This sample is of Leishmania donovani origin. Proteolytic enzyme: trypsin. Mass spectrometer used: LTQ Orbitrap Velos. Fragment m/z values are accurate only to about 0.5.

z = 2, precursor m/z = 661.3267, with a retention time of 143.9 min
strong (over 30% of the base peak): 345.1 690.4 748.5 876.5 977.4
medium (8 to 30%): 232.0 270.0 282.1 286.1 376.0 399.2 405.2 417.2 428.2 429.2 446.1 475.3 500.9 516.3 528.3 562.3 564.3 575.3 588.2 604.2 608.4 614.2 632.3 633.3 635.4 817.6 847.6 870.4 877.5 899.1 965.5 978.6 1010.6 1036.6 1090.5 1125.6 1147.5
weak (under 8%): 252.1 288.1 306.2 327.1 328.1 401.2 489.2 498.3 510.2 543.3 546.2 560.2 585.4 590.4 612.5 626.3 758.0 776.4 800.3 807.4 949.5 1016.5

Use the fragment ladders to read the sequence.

The neutral mass calculated from the precursor m/z 661.3267 and charge 2+ is 1320.639 Da.

y fragments, read from the C-terminus, starting with one water and one proton (19.018):
y2 306.2: +287.2 = perhaps M + R, or T + W (order unknown)
y3 405.2: +99.0 = V
y5 633.3: +228.1 = perhaps D + L/I, or E + V, or M + P, or N + N (order unknown)
y6 690.4: +57.1 = G
y7 876.5: +186.1 = W
y8 977.4: +100.9 = T
y9 1090.5: +113.1 = L/I
Spacing between the final y ion and MH+: 231.1 = perhaps A + C(+57.02) (order unknown)

b series, read from the N-terminus, beginning at a proton (1.007):
b2 232.0: +231.0 = perhaps A + C(+57.02) (order unknown)
b3 345.1: +113.1 = L/I
b4 446.1: +101.0 = T
b5 632.3: +186.2 = W
b? 1016.5: +384.2 = a gap (residues unknown)
b? 1147.5: +131.0 = M
Step from the final b ion to the whole peptide (MH+ - H2O): 156.1 = R

These singly charged ions give only part of the sequence: [231.0 Da]LTWG[228.1 Da]VMR. I and L are not distinguished.

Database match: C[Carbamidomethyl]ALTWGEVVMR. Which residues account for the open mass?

- C[Carbamidomethyl]A: calculated 231.068, observed 231.0
- EV: calculated 228.111, observed 228.1
Peptide mass: 1320.632 Da (calculated).

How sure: confident, 99%
Identified fragments:
- 690.4: y6
- 876.5: y7
- 977.4: y8
- 345.1: b3
- 446.1: b4
- 614.2: b5-H2O
- 1090.5: y9
- 232.0: b2
- 877.5: y7 M+1
- 978.6: y8 M+1
- 405.2: y3
- 604.2: a5
- 633.3: y5
- 1147.5: b10
- 632.3: b5
- 428.2: b4-H2O
- 288.1: y2-H2O
- 328.1: b3-NH3
- 800.3: b7-H2O
- 306.2: y2
- 327.1: b3-H2O
- 489.2: y8(2+)
- 1016.5: b9